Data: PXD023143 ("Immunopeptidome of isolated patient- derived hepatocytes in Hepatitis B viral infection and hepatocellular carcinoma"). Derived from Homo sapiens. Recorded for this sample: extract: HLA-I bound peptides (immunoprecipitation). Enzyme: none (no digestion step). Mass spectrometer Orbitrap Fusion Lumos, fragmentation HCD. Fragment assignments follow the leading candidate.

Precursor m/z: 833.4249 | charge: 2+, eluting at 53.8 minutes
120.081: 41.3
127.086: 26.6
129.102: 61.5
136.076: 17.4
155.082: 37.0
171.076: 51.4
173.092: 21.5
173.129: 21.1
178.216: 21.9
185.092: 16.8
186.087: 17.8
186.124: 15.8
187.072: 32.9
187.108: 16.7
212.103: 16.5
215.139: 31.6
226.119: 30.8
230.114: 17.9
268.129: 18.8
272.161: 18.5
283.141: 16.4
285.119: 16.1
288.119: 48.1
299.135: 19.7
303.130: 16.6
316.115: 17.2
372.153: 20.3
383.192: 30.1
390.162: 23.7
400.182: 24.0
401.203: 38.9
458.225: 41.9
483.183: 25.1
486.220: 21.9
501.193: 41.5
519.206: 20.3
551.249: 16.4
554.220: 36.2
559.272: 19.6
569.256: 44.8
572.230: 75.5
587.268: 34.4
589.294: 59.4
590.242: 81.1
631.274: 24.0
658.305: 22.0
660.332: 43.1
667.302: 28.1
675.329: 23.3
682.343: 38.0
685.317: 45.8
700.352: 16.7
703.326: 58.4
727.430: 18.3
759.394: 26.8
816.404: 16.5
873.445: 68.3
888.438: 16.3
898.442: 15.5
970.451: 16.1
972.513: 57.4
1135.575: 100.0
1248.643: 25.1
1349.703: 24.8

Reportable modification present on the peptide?
No, none to report.

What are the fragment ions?
- 589.29: y5
- 660.33: y6 +A
- 759.39: y7 +V
- 873.45: y8 +N
- 972.51: y9 +V
- 1135.58: y10 +Y
- 1248.64: y11 +L
- 1349.70: y12 +T
- 171.08: b2-H2O
- 299.14: b3-H2O
- 400.18: b4-H2O
- 136.08: Imm-Y

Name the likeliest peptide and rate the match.
1. STQTLYVNVAPRDTT - 99%

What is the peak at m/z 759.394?
Peak m/z 759.394 -> y7: the last 7 residues (VAPRDTT), charge 1+.